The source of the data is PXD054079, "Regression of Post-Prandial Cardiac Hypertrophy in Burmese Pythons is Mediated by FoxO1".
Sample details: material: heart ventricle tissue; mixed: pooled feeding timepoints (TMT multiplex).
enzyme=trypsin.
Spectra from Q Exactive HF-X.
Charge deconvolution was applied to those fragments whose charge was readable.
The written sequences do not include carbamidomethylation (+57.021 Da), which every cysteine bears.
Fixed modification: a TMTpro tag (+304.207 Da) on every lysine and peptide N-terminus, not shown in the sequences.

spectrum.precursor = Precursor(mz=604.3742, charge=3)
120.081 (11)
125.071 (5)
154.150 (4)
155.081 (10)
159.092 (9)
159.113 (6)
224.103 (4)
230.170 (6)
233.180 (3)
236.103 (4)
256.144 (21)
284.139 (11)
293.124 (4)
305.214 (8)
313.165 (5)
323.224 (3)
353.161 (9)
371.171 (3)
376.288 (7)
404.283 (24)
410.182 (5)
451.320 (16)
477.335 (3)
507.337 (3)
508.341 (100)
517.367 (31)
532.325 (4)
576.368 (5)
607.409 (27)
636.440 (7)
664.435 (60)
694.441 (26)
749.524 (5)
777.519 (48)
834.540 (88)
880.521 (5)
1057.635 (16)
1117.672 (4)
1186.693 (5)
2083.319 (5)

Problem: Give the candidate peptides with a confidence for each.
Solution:
#1 VLFLGPWSVGK	0.99

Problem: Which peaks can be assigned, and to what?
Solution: y1 = 451.320, y2 = 508.341, y3 = 607.409, y4 = 694.441, y5 = 880.521, b1 = 404.283, b2 = 517.367, b3 = 664.435, b4 = 777.519, b5 = 834.540, b7 = 1117.672, b8-H2O = 1186.693, a1 = 376.288, a3 = 636.440, a4 = 749.524, internal GP = 155.081, internal PW-CO = 256.144, internal PW = 284.139, internal PWS-H2O = 353.161, internal PWS = 371.171, immonium F = 120.081, immonium W = 159.092, cleaved tag = 305.214

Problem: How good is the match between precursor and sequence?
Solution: With a calculated m/z of 604.3740, the error comes to +0.3 ppm.